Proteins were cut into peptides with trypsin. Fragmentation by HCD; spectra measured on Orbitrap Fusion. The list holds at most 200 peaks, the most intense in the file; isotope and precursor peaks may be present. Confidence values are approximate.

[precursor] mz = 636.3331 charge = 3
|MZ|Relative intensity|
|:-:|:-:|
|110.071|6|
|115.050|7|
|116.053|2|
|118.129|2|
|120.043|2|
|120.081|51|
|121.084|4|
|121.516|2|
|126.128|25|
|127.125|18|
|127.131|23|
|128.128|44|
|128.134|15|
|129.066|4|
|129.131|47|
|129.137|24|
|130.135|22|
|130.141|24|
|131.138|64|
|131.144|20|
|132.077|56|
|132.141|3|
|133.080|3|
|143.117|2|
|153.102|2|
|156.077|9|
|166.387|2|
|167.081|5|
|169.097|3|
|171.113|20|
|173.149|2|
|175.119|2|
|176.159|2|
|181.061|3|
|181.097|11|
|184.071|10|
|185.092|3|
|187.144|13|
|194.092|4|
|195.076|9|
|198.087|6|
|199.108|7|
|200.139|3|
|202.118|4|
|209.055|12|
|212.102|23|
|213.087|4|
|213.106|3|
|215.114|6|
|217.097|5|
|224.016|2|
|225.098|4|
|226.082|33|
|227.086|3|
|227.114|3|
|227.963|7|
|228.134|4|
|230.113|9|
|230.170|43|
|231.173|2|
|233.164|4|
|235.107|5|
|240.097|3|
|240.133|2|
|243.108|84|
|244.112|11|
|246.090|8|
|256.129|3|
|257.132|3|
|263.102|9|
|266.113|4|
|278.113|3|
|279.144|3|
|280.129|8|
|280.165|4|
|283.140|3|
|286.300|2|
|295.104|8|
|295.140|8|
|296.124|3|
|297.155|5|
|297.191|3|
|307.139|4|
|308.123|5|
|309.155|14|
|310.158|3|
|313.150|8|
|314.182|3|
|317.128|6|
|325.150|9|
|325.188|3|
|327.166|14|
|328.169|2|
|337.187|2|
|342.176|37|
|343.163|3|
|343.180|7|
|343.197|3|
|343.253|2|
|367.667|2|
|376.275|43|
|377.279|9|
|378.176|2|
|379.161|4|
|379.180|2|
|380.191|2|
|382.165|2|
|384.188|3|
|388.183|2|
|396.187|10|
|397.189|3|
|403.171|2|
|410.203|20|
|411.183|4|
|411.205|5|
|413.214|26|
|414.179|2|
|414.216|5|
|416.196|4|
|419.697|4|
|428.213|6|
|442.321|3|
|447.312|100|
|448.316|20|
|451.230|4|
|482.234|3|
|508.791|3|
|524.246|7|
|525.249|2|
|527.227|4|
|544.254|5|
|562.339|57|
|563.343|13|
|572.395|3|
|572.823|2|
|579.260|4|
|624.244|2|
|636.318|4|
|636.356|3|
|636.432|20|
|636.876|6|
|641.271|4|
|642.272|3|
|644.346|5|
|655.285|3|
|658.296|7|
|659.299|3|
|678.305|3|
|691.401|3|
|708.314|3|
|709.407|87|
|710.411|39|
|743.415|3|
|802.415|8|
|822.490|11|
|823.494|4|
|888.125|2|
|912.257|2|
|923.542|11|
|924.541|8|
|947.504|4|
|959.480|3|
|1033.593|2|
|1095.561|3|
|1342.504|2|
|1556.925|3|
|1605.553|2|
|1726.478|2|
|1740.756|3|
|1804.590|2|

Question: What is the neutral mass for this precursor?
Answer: First m/z − 1.00728, then × 3: 1905.977 Da.

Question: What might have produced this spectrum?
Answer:
1. NQVAMNPTQTIFDAK(tmt)	0.99

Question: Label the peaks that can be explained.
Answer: 376.275 -> y1 | 447.312 -> y2 | 562.339 -> y3 | 709.407 -> y4 | 822.490 -> y5 | 923.542 -> y6 | 243.108 -> b2 | 342.176 -> b3 | 413.214 -> b4 | 544.254 -> b5 | 658.296 -> b6 | 691.401 -> y4-H2O | 1033.593 -> y7-H2O | 225.098 -> b2-H2O | 226.082 -> b2-NH3 | 325.150 -> b3-NH3 | 396.187 -> b4-NH3 | 527.227 -> b5-NH3 | 641.271 -> b6-NH3 | 215.114 -> a2 | 314.182 -> a3 | 143.117 -> int VA-CO | 171.113 -> int VA | 181.097 -> int PT-H2O | 199.108 -> int PT | 200.139 -> int QV-CO | 202.118 -> int TQ-CO | 212.102 -> int NP | 228.134 -> int QV | 230.113 -> int TQ | 235.107 -> int FD-CO | 246.090 -> int MN | 263.102 -> int FD | 295.140 -> int NPT-H2O | 309.155 -> int PTQ-H2O | 313.150 -> int NPT | 317.128 -> int AMN | 325.188 -> int QTI-H2O | 327.166 -> int PTQ | 343.197 -> int QTI | 414.179 -> int AMNP | 416.196 -> int VAMN | 428.213 -> int PTQT | 120.081 -> F immonium | 230.170 -> cleaved tag | 126.128 -> reporter | 127.125 -> reporter | 127.131 -> reporter | 128.128 -> reporter | 128.134 -> reporter | 129.131 -> reporter | 129.137 -> reporter | 130.135 -> reporter | 130.141 -> reporter | 131.138 -> reporter | 131.144 -> reporter | 121.084 -> F immonium isotope | 132.141 -> reporter isotope | 213.106 -> int NP isotope | 227.086 -> b2-NH3 isotope | 231.173 -> cleaved tag isotope | 244.112 -> b2 isotope | 310.158 -> int PTQ-H2O isotope | 328.169 -> int PTQ isotope | 343.180 -> b3 isotope | 377.279 -> y1 isotope | 397.189 -> b4-NH3 isotope | 414.216 -> b4 isotope | 448.316 -> y2 isotope | 563.343 -> y3 isotope | 642.272 -> b6-NH3 isotope | 659.299 -> b6 isotope | 710.411 -> y4 isotope | 823.494 -> y5 isotope | 924.541 -> y6 isotope